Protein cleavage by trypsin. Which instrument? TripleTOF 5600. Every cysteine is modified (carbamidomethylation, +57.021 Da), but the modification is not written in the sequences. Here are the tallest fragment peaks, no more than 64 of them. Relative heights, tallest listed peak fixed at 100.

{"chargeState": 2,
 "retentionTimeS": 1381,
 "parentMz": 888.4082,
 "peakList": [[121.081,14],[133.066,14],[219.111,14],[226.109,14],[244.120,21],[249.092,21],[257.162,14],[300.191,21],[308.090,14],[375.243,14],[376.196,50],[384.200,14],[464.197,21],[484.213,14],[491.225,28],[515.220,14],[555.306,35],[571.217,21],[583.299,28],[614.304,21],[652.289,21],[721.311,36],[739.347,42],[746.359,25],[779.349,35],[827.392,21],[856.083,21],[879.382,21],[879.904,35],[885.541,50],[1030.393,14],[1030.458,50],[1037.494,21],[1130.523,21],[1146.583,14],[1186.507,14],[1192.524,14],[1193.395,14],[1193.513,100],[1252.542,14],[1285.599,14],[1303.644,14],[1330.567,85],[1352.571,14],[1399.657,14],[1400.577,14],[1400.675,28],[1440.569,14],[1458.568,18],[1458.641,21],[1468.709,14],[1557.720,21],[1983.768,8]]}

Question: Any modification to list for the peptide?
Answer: No, none.

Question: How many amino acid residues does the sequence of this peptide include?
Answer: Peptide length = 14 residues.

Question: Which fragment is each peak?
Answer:
b2	219.111
y3	376.196
y4	491.225
a5	555.306
b5	583.299
y11-NH3++	721.311
y6	739.347
b6	746.359
y12++	779.349
p-NH3++	879.904
y8	1030.458
b8	1037.494
y9	1193.513
b10	1285.599
y10	1330.567
y11	1458.641
y12	1557.720

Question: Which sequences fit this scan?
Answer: AFVQHYYQTFDSNR
Confidence: 99%
Also possible: none in contention

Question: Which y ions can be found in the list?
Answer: y3, y4, y6, y8, y9, y10, y11 and y12.